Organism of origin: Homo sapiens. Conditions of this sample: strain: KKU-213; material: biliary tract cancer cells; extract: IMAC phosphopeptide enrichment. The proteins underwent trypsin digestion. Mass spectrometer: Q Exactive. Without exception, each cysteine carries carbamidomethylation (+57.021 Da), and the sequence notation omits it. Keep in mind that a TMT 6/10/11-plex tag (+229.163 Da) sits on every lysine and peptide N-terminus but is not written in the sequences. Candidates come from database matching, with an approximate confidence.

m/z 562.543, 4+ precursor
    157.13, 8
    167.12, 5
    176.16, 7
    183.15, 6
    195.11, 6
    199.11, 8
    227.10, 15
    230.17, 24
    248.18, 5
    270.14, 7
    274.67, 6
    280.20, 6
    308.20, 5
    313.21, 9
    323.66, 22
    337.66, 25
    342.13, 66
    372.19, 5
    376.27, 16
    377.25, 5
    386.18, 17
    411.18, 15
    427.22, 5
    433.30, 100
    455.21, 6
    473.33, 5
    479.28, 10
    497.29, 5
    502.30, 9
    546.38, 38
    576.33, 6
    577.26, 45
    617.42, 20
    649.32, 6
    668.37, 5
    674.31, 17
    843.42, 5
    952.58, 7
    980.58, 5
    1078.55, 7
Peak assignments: 376.27 [y_1 +K] | 433.30 [y_2 +G] | 546.38 [y_3 +L] | 617.42 [y_4 +A] | 411.18 [b_1 +T(+79.97)] | 577.26 [b_3-H3PO4] | 674.31 [b_4-H3PO4] | 1078.55 [b_8-H3PO4] | 167.12 [internal-PP-CO] | 195.11 [internal-PP] | 199.11 [internal-PE-CO] | 227.10 [internal-PE] | 308.20 [internal-PPI] | 342.13 [internal-PED] | 455.21 [internal-IPED] | 502.30 [internal-PPPPI] | 649.32 [internal-PPIPED] | 230.17 [tag ion]
Possible peptides:
#1 T(+79.97)PS(+79.97)PPPPIPEDIALGK 99%
Modifications: phosphorylation on T1 and phosphorylation on S3
Elemental formula: C91[13C]8H163N19[15N]2O33P2
Matched intensity: 69%
Cleavages seen: 5 of 15
Taxon: Homo sapiens
Neutral mass: 2246.143 Da
Order not shown by the fragments: P2-I12